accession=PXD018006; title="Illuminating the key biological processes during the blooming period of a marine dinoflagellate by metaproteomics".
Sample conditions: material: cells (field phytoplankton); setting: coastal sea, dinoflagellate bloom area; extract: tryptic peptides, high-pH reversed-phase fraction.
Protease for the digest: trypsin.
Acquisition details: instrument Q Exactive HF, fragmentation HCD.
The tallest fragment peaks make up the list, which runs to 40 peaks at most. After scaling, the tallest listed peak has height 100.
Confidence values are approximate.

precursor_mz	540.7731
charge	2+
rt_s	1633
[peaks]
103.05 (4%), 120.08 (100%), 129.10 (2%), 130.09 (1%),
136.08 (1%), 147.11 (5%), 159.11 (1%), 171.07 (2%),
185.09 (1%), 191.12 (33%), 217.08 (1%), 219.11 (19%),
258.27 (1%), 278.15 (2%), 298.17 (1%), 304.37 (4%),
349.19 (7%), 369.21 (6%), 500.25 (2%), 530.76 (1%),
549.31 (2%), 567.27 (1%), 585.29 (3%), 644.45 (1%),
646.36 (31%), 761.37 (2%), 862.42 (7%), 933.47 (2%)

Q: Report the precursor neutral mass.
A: With 1.00728 as the proton mass, (m/z − 1.00728) × 2 = 1079.532 Da.

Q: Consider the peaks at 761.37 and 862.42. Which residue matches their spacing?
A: The peaks are 101.05 apart, matching threonine (T) with residue mass 101.05.

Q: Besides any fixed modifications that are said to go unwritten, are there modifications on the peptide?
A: No modification to report.

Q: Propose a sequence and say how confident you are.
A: FATDPSLAMK (prob. 0.99)

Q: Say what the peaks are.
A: 147.11 is y1 | 278.15 is y2 | 349.19 is y3 | 549.31 is y5 | 646.36 is y6 | 761.37 is y7 | 862.42 is y8 | 933.47 is y9 | 219.11 is b2 | 129.10 is y1-H2O | 130.09 is y1-NH3 | 191.12 is a2 | 185.09 is PS internal | 217.08 is TD internal | 298.17 is PSL internal | 369.21 is PSLA internal | 500.25 is PSLAM internal | 120.08 is F immonium

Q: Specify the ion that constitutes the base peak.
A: m/z 120.08 is labelled F immonium, which refers to the immonium ion of phenylalanine.

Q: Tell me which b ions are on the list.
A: b2.

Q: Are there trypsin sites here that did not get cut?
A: No missed cleavages.